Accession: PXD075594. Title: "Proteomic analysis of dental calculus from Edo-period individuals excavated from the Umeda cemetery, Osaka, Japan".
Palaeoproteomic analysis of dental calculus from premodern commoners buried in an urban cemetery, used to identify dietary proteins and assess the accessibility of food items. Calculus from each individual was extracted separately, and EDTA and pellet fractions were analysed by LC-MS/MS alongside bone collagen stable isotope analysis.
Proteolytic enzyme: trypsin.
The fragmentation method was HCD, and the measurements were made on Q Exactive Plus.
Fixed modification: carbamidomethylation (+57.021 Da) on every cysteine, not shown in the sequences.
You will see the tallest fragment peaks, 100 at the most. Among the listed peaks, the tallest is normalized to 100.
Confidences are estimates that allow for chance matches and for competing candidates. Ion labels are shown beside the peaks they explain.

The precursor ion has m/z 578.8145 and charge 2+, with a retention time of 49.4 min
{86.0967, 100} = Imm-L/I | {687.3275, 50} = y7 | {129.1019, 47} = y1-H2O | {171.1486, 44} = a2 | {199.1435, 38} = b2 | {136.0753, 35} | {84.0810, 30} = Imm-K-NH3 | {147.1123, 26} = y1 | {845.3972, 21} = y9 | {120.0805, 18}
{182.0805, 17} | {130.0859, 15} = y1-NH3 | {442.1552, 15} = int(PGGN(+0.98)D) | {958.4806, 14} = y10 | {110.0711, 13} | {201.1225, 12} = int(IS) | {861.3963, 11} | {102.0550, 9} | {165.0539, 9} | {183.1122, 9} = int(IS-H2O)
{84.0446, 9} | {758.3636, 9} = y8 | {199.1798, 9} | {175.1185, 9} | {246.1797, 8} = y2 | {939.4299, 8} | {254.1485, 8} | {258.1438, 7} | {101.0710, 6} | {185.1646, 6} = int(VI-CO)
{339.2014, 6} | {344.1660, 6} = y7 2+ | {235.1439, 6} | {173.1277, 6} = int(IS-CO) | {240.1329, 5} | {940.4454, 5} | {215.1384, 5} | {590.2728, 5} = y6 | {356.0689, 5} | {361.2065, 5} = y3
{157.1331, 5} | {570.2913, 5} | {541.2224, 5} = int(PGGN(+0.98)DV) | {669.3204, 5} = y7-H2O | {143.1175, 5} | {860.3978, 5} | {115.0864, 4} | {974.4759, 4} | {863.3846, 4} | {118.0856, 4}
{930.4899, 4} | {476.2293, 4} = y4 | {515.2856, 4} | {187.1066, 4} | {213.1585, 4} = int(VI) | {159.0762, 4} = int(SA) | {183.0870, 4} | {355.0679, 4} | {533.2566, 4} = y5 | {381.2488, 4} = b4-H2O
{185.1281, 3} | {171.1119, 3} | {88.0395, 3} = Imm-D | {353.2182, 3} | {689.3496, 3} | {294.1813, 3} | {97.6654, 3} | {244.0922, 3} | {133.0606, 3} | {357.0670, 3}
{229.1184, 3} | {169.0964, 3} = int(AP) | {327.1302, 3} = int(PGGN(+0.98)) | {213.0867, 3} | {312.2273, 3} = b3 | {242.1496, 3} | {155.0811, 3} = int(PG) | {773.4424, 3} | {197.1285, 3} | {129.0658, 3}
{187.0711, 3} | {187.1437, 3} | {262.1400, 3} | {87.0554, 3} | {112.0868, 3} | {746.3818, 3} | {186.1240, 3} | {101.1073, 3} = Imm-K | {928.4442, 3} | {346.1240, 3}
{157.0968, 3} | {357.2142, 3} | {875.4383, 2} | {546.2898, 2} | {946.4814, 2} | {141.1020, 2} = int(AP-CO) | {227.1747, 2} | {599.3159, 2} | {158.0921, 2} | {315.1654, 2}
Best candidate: VVISAPGGN(+0.98)DVK (0.99)
Modifications: deamidation on N9 | Calculated monoisotopic mass: 1155.6136 Da | Precursor mass error: +0.8 ppm | Matched intensity: 60% | Bond coverage: 10 of 11 | Residues whose order the peaks leave open: none